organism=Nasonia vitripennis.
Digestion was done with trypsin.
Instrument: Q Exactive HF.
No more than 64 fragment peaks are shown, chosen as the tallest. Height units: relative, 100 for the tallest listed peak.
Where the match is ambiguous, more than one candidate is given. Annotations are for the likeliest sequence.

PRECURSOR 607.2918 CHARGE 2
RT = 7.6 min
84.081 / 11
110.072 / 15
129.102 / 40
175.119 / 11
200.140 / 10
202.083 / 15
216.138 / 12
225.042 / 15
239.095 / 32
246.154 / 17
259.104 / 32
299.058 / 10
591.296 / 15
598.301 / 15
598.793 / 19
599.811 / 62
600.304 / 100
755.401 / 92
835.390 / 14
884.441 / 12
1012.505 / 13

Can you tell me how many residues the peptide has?
The peptide is 11 residues long.

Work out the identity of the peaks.
175.12 is y1, 755.40 is y6, 884.44 is y7, 1012.51 is y9, 202.08 is b2, 259.10 is b3, 84.08 is imm(K-NH3)

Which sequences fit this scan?
SNGAEPEEKPR
Match probability: 0.99

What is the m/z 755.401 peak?
m/z 755.401 is identified as y6, representing the last 6 residues (PEEKPR), charge 1+.

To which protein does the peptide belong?
Obscurin (A0A7M7QAM3), residues 4074 to 4084; the same sequence is also encoded elsewhere (other genes: 8).

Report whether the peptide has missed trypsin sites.
Count: 0.